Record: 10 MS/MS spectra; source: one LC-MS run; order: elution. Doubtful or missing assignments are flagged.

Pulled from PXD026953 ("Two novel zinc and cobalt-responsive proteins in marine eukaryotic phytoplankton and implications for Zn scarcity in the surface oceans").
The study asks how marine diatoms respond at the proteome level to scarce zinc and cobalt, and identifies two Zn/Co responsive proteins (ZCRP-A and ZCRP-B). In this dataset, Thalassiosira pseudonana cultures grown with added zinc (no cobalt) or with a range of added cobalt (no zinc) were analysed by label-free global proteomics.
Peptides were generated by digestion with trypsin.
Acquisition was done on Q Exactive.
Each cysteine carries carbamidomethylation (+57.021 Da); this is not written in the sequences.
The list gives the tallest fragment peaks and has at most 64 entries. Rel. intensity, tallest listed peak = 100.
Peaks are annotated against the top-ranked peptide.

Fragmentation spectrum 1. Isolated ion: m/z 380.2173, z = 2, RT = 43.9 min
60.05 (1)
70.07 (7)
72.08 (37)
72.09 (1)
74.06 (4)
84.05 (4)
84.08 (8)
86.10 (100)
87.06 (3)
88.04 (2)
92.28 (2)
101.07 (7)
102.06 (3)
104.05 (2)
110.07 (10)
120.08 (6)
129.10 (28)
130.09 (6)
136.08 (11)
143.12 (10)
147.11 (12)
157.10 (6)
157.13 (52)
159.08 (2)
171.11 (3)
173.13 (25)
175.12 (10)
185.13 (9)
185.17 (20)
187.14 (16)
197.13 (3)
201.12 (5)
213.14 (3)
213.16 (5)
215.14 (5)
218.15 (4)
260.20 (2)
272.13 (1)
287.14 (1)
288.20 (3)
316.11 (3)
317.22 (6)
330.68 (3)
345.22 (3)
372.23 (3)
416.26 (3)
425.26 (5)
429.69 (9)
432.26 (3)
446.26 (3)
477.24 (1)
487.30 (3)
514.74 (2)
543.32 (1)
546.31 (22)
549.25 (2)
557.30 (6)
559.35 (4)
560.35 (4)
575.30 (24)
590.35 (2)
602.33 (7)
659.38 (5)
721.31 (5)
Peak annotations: immonium E-H2O 84.05, immonium K-NH3 84.08, immonium L/I 86.10, immonium E 102.06, y1-H2O 129.10, y1-NH3 130.09, y1 147.11, a2 157.13, b2 185.13, y2 260.20, EEG internal 316.11, y3 317.22, y4 446.26, y5-H2O 557.30, y5 575.30
Proposed peptide: AIEEGLK
Estimated probability: 0.90
PTMs: none; Theoretical neutral mass: 758.4174 Da

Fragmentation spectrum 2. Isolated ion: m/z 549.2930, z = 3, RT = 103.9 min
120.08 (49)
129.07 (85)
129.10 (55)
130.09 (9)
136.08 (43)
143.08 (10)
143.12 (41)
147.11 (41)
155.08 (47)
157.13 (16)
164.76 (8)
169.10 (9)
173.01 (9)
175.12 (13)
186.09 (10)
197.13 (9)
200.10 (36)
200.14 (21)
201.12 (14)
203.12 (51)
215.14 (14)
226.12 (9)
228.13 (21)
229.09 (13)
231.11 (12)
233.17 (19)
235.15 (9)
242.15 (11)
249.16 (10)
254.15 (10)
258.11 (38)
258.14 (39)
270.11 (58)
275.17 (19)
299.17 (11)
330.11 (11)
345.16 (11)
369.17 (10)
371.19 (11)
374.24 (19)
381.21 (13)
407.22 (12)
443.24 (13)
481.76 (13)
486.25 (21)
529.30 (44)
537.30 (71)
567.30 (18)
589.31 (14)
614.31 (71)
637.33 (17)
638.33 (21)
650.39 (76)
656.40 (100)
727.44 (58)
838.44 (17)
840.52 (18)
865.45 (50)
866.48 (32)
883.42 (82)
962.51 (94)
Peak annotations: b2 129.07, y1-H2O 129.10, y1-NH3 130.09, immonium Y 136.08, y1 147.11, b3 200.10, y2-H2O 200.14, y2-NH3 201.12, y3 381.21, y8++ 481.76, y5 589.31, y7 865.45, y8 962.51
Proposed peptide: AGAAANNLPLYAHYAK as its M+1 isotope
Estimated probability: 0.85
Not ruled out: another sequence or form (0.15)
PTMs: none; Theoretical neutral mass: 1643.8420 Da

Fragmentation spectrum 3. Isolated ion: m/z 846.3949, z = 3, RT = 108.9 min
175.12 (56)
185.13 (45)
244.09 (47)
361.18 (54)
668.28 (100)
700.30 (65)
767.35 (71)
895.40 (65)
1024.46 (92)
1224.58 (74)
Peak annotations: y1 175.12, b2 185.13, EN internal 244.09, y3 361.18, y5 668.28, y6 767.35, y7 895.40, y8 1024.46
Proposed peptide: LAEEKPEGVENESVEQVCFADR as its M+2 isotope
Estimated probability: 0.85
Not ruled out: another sequence or form (0.15)
PTMs: only the fixed ones; Theoretical neutral mass: 2534.1595 Da

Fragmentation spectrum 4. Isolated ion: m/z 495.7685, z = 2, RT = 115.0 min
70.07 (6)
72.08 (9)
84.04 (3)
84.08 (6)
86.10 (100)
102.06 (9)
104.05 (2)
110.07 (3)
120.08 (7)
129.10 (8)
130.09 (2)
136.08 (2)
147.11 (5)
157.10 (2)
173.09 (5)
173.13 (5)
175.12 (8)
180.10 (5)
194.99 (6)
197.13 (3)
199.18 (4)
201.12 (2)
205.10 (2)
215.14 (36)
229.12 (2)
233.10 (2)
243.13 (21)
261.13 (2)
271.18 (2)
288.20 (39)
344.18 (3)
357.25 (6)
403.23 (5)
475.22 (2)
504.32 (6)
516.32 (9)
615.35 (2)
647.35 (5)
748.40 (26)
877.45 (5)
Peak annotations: immonium E-H2O 84.04, immonium L/I 86.10, immonium E 102.06, immonium M 104.05, y1 175.12, ID-CO internal 201.12, TM-CO internal 205.10, a2 215.14, ID internal 229.12, TM internal 233.10, b2 243.13, y2-NH3 271.18, y2 288.20, b3 344.18, y3 403.23, b4 475.22, y4 516.32, y5 647.35, y6 748.40, y7 877.45
Proposed peptide: LETMIDIR
Estimated probability: 0.95
PTMs: none; Theoretical neutral mass: 989.5216 Da

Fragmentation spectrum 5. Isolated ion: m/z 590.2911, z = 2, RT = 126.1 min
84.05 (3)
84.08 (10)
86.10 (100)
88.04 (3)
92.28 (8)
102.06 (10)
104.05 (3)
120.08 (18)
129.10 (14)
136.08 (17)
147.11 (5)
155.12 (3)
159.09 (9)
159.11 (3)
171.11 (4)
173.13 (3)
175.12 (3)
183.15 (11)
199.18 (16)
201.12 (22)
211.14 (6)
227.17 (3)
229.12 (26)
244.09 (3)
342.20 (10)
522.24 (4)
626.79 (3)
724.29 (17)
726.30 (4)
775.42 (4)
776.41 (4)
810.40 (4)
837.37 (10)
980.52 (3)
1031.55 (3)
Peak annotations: immonium E-H2O 84.05, immonium L/I 86.10, a1 88.04, immonium E 102.06, immonium M 104.05, y1 175.12, LL-CO internal 199.18, a2 201.12, LL internal 227.17, b2 229.12, b3 342.20, y4 522.24, y6 724.29, y7 837.37
Proposed peptide: DLLLSDMESR as its M+1 isotope
Estimated probability: 0.99
PTMs: none; Theoretical neutral mass: 1177.5649 Da

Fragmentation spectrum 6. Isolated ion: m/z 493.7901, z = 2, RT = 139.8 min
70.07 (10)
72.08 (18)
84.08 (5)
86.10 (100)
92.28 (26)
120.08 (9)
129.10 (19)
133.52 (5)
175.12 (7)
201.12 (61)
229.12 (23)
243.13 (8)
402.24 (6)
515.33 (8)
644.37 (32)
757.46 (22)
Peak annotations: immonium L/I 86.10, y1 175.12, a2 201.12, b2 229.12, IE internal 243.13, y3 402.24, y4 515.33, y5 644.37, y6 757.46
Proposed peptide: DIIEILNR as its M+1 isotope
Estimated probability: 0.99
PTMs: none; Theoretical neutral mass: 984.5604 Da

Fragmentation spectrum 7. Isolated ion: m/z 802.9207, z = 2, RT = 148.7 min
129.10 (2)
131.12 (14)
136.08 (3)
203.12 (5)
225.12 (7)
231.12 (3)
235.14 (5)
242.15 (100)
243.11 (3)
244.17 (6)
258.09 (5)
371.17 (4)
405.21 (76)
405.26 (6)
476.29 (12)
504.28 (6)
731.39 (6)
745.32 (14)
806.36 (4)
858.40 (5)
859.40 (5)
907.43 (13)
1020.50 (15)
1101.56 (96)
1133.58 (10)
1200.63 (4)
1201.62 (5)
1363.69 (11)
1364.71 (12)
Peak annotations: y1-H2O 129.10, immonium Y 136.08, b2-NH3 225.12, b2 242.15, y2 244.17, PC internal 258.09, PCI internal 371.17, b3 405.21, a4 476.29, b4 504.28, y7 731.39, y10 1101.56, y11 1200.63, y11 13C 1201.62, y12 1363.69
Proposed peptide: LQYVPCISTADLPK
Estimated probability: 0.90
PTMs: only the fixed ones; Theoretical neutral mass: 1603.8280 Da

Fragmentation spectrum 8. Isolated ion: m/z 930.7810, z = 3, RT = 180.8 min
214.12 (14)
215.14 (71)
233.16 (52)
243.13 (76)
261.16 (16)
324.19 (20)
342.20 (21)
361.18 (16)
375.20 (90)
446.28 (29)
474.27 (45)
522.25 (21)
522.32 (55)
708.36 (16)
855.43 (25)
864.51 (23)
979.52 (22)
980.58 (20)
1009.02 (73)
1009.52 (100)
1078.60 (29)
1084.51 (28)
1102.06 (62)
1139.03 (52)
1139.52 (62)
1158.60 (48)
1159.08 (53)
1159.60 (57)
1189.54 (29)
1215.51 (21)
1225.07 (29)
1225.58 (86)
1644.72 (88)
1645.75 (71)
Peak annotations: a2 215.14, b2 243.13, b3-H2O 324.19, b3 342.20, y6 708.36, y7 855.43, y10 1084.51, y22++ 1139.03, y23++ 1189.54, y24++ 1225.07, y15 1644.72
Proposed peptide: ELVATGN(deam)GGAFKPGFQMGGDFSVPSYR
Estimated probability: 0.70
Not ruled out: ELVATGNGGAFKPGFQ(deam)MGGDFSVPSYR (0.05); another sequence or form (0.25)
These differ only in where the modification sits.

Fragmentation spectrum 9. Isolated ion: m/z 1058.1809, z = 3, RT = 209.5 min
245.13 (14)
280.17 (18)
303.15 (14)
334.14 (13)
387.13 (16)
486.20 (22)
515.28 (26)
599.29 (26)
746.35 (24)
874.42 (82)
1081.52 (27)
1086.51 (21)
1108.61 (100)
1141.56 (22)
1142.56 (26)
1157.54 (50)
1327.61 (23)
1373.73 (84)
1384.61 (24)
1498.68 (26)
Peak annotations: b3 387.13, b4 486.20, b5 599.29, b6 746.35, b7 874.42, y9 1086.51, y10 1157.54
Proposed peptide: CPEVLFQPNLTGLEMDGIADSTFQTIM(ox)K as its M+1 isotope
Estimated probability: 0.85
Not ruled out: another sequence or form (0.15)
PTMs: oxidation on M27; Theoretical neutral mass: 3170.4974 Da

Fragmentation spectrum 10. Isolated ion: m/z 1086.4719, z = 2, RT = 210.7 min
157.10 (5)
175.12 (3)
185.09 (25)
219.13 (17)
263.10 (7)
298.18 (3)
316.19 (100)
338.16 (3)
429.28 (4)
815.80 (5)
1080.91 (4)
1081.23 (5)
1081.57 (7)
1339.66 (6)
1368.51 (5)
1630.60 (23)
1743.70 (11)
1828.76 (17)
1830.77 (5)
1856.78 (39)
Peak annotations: PS-CO internal 157.10, PS internal 185.09, y2 219.13, b2 263.10, y3-H2O 298.18, y3 316.19, y4 429.28, y12 1339.66, b13 1630.60, b14 1743.70, b15 1856.78
Proposed peptide: FDYYDENGNFVEDLLPSL with a sodium ion in place of a proton (+21.982 Da); the site is not settled
Estimated probability: 0.40
Not ruled out: another sequence or form (0.60)